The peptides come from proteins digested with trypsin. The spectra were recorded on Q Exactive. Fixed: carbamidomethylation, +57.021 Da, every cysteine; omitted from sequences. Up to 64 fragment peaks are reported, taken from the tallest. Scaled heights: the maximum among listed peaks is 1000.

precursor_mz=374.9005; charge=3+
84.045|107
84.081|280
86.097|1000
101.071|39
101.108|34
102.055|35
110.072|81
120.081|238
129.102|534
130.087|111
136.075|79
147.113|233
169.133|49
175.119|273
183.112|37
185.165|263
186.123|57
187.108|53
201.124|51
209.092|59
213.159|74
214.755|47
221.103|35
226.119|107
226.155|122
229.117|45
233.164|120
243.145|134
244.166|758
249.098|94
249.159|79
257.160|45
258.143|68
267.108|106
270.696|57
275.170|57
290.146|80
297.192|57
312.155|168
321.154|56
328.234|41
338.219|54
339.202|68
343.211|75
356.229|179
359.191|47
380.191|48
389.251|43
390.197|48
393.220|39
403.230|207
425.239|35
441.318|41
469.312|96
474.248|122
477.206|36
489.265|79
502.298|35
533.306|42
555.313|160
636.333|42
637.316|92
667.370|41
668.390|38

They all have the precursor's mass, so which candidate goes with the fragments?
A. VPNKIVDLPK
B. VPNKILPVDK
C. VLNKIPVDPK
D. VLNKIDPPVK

Chosen: C (VLNKIPVDPK). b and y ions matched to peaks: 2 for A, 1 for B, 6 for C and 4 for D.

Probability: 99%
Fragment annotation: [(84.081, "imm K-NH3"), (86.097, "imm L/I"), (101.108, "imm K"), (129.102, "y1-H2O"), (130.087, "y1-NH3"), (147.113, "y1"), (185.165, "a2"), (213.159, "b2"), (226.155, "y2-H2O"), (244.166, "y2"), (312.155, "internal PVD"), (356.229, "internal LNK"), (359.191, "y3"), (425.239, "internal IPVD"), (469.312, "internal LNKI"), (555.313, "y5"), (668.390, "y6")]